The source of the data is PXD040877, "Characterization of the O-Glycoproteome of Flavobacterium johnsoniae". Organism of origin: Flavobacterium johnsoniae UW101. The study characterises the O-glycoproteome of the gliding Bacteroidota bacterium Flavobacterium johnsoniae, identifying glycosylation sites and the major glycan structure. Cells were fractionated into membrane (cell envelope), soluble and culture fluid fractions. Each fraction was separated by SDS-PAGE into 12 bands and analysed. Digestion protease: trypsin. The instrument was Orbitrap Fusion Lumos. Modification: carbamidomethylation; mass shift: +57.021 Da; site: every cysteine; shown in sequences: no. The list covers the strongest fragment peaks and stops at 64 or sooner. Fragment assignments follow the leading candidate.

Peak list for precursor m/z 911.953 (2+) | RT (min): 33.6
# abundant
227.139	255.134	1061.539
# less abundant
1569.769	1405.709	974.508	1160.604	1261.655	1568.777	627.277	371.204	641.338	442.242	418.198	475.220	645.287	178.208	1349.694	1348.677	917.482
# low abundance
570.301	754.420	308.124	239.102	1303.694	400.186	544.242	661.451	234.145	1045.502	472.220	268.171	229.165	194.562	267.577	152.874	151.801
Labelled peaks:
234.145 y2
371.204 y3
442.242 y4
570.301 y5
641.338 y6
754.420 y7
917.482 y8
974.508 y9
1061.539 y10
1160.604 y11
1261.655 y12
1348.677 y13
1405.709 y14
1568.777 y15
255.134 b2
418.198 b3
475.220 b4
400.186 b3-H2O
544.242 b5-H2O
645.287 b6-H2O
227.139 a2
308.124 int(YGS)
1569.769 y15 iso1
Assignment: [+26.0157]-EVYGSTVSGYIAQAHSK, 0.90
Theoretical neutral mass: 1821.8897 Da
Matched intensity: 84%
Source protein: Candidate dextranase Glycoside hydrolase family 66 (Fjoh_4431, A5FBI2)
Precursor neutral mass: 1821.891 Da